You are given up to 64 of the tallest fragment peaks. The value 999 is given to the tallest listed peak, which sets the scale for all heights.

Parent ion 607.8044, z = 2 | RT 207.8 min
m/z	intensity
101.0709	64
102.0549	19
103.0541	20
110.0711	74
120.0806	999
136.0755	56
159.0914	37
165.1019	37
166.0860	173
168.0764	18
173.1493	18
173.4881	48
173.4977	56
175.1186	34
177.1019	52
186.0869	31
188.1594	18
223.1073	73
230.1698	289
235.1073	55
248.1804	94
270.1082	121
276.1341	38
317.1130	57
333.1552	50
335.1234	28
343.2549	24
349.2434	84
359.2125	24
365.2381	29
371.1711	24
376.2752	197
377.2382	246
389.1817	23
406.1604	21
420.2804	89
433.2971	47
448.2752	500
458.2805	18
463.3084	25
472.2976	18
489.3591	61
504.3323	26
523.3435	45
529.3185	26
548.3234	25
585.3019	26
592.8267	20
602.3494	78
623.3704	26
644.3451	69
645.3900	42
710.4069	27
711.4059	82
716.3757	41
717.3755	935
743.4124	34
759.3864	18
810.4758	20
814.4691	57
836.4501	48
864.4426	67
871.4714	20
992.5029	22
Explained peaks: {"imm Q": 101.0709, "imm F": 120.0806, "y1": 166.0860, "internal QG": 186.0869, "y2": 223.1073, "tag ion": 230.1698, "internal PGD": 270.1082, "internal FQ": 276.1341, "y3-H2O": 333.1552, "a1": 349.2434, "b1": 377.2382, "a2": 420.2804, "b2": 448.2752, "b4": 602.3494, "b5": 717.3755, "a6": 836.4501, "b6": 864.4426, "b7": 992.5029}
Suggested sequence: (tmt)-FAPGDFQGF 0.99
Elemental formula: C56[13C]4H80N11[15N]O15
Precursor error: -2.3 ppm
Backbone bonds with an ion: 7 of 8

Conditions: The sample was obtained from Sus scrofa domesticus. Experimental condition: strain: Large White; material: myocardial tissue. The protease here was trypsin. Mass spectrometer: Orbitrap Fusion. Fragmentation method: HCD.